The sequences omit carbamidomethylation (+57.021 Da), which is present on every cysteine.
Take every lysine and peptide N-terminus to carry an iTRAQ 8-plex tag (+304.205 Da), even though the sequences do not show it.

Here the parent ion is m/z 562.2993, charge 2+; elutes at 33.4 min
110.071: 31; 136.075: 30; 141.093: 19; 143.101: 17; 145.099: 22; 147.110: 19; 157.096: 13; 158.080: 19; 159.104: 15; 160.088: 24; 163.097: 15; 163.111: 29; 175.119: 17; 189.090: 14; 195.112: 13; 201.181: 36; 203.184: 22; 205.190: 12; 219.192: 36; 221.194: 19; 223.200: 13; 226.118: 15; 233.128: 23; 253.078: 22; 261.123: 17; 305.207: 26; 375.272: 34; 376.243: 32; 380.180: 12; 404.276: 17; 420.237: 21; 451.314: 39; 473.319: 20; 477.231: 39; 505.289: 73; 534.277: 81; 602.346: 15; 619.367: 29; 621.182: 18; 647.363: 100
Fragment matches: y3 (380.180) | y4 (477.231) | b1 (420.237) | b2 (534.277) | b3 (647.363) | a3 (619.367) | imm. Y (136.075)
Suggested sequence: DNLPPYT
Confidence in the match: 0.85
Lower-ranked matches: nothing close
PTMs: only the fixed ones
Chemical formula: C44[13C]7H78N11[15N]O16
Theoretical neutral mass: 1122.5864 Da
Error: -2.1 ppm
Precursor neutral mass: 1122.584 Da
Termini: one end was not made by the enzyme

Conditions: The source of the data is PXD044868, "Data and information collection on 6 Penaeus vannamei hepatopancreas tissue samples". Organism(s): Penaeus vannamei. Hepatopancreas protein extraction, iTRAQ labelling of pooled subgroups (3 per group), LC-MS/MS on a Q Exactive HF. Sample details: material: hepatopancreas; treatment: white spot syndrome virus infection; time: 12 h post infection. Protease used: trypsin. MS used: Q Exactive HF.